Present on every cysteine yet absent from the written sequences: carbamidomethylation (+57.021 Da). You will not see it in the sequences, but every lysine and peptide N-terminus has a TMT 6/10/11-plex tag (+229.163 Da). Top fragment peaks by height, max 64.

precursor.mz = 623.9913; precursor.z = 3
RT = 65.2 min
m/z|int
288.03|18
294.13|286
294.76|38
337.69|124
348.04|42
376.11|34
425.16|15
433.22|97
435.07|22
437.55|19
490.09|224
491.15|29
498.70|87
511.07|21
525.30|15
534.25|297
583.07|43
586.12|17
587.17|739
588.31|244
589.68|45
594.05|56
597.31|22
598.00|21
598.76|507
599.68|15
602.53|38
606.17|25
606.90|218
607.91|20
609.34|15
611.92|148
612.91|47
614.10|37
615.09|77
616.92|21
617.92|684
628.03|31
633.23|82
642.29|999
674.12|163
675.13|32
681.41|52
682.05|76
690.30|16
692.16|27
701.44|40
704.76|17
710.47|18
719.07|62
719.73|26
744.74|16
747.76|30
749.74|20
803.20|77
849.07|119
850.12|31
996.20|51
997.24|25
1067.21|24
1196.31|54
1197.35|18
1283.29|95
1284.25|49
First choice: DSGSSSVFAESPGGK
Conf.: almost certain
Competing matches: nothing close
Modified residues: only the fixed ones
Calculated mass: 1868.9522 Da
Error: -0.1 ppm
Cleavages seen: 8 of 14
Protein: SRC kinase signaling inhibitor 1 (Srcin1, Q9QWI6)
Location: 578-592
Residues whose order the peaks leave open: D1-V7
Assignments: y4^2 294.13, y5^2 337.69, y1 376.11, y2 433.22, y3 490.09, y3 isotope 491.15, b8^2 498.70, y8^2 511.07, b9^2 534.25, y4 587.17, y4 isotope 588.31, b10-H2O^2 589.68, b10^2 598.76, p-H2O^3 617.92, b11-H2O^2 633.23, b11^2 642.29, y5 674.12, y5 isotope 675.13, b13^2 719.07, b14^2 747.76, y6 803.20, b7 849.07, b7 isotope 850.12, b8 996.20, b8 isotope 997.24, b9 1067.21, b10 1196.31, b10 isotope 1197.35, b11 1283.29, b11 isotope 1284.25

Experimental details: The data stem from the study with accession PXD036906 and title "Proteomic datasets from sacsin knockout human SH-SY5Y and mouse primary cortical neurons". Material from Mus musculus was analysed. The peptides come from proteins digested with trypsin. Peptides were fragmented with CID. MS2 resolution: low (0.5 m/z tolerance).